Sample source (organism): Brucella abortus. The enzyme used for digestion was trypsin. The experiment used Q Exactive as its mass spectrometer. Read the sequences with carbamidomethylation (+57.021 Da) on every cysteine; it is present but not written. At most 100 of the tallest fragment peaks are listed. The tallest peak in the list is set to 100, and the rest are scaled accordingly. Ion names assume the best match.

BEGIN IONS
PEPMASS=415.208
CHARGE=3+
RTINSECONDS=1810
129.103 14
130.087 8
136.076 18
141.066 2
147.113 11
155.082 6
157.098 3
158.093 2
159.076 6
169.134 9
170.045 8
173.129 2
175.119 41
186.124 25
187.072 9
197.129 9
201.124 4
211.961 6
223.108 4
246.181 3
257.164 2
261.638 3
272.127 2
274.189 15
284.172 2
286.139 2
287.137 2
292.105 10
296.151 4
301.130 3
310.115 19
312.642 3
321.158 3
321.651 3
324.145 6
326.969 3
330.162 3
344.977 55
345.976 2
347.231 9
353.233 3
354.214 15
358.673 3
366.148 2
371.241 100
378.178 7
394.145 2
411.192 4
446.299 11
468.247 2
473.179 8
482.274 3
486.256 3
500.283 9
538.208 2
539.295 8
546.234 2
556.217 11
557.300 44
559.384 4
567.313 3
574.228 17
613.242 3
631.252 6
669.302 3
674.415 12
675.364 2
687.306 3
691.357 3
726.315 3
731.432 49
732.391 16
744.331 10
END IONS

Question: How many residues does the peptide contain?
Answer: Its length is 11 residues.

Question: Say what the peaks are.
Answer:
ion	m/z
y1	175.119
y2	274.189
y3	371.241
y3++	186.124
y4	500.283
y5	557.300
b3	310.115
b4	473.179
b5	574.228
b6	687.306
b7	744.331
y1-NH3	158.093
y2-NH3	257.164
y3-H2O	353.233
y3-NH3	354.214
y4-H2O	482.274
y5-H2O	539.295
b3-H2O	292.105
b5-H2O	556.217
b6-H2O	669.302
b7-H2O	726.315
a5	546.234
GE-CO internal	159.076
PV-CO internal	169.134
GE internal	187.072
PV internal	197.129
HY internal	301.130
Y immonium	136.076

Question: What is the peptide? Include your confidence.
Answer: GDHYTLGEPVR
ID confidence: 99%
Looks chimeric with: VGDIVTVK, 2+, precursor 415.75. Ions: y1 147.113, b2 157.098, y2 246.181, b3 272.127, y3 347.231, y4 446.299, y5 559.384, y7 731.432